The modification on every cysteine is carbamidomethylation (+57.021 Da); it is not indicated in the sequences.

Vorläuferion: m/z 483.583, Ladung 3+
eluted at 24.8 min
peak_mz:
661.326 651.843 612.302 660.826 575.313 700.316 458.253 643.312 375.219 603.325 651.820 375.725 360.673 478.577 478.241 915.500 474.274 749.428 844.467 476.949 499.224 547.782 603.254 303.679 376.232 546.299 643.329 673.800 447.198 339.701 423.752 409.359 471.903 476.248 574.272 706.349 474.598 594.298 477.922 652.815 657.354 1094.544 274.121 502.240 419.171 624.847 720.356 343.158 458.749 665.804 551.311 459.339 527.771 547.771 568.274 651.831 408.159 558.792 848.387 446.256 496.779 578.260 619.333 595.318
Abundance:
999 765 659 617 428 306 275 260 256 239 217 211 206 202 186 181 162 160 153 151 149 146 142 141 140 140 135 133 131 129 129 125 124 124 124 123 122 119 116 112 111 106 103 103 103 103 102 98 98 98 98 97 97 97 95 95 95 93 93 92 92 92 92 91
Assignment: KPETEDFRLEGK
Estimated probability: 99%
Mods: none | Chemical formula: C63H101N17O22 | Theoretical neutral mass: 1447.7307 Da | Matched intensity: 27% | Bonds covered: 7 of 11 | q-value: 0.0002 | Protein match: ATP-dependent endonuclease (NEF87_000455, A0ABY6HKX1) | Protein positions: 49-60 | Taxon: Candidatus Lokiarchaeum
Fragment annotation:
375.219	y6++
446.256	y4
502.240	b8++
546.299	FRLE internal
547.782	y9++
558.792	b9++
612.302	y10++
643.312	b11-NH3++
651.820	b11++
660.826	y11++
700.316	b6
749.428	y6
1094.544	y9

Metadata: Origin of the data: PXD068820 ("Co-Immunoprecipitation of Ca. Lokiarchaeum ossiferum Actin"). Sample source (organism): Candidatus Lokiarchaeum ossiferum. Recorded for this sample: material: formaldehyde-crosslinked cell lysate; treatment: IgG beads (control); extract: immunoprecipitation, on-bead digest. The protease used was trypsin. Measured on timsTOF HT.